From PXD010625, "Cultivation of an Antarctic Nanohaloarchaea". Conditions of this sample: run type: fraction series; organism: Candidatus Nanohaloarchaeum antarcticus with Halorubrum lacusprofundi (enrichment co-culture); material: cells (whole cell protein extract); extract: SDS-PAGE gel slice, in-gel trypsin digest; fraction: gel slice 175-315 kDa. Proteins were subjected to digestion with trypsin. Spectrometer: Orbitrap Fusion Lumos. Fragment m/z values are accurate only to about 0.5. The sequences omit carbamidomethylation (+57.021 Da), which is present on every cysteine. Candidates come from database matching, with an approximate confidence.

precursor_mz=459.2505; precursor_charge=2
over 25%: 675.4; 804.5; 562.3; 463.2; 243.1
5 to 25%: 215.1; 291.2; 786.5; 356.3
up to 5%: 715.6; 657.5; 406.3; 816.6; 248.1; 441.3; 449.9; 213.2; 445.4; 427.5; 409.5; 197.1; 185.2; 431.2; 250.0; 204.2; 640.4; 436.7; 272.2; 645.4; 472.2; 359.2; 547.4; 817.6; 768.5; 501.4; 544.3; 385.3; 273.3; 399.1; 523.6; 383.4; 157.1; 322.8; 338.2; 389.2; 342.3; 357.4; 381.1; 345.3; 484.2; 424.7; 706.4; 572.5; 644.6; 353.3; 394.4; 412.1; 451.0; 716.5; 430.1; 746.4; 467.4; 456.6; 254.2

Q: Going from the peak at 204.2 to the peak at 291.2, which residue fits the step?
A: A residue mass of 87.0, that of serine (S), matches the observed gap of 87.0.

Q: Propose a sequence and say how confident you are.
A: IELVGDSGK
Estimated probability: 0.99

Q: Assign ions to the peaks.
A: 204.2 -> y2; 291.2 -> y3; 406.3 -> y4; 463.2 -> y5; 562.3 -> y6; 675.4 -> y7; 804.5 -> y8; 243.1 -> b2; 356.3 -> b3; 445.4 -> y5-H2O; 657.5 -> y7-H2O; 786.5 -> y8-H2O; 215.1 -> a2; 357.4 -> b3 isotope

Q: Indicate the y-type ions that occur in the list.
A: y2, y3, y4, y5, y6, y7 and y8.

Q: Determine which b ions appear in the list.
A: b2 and b3.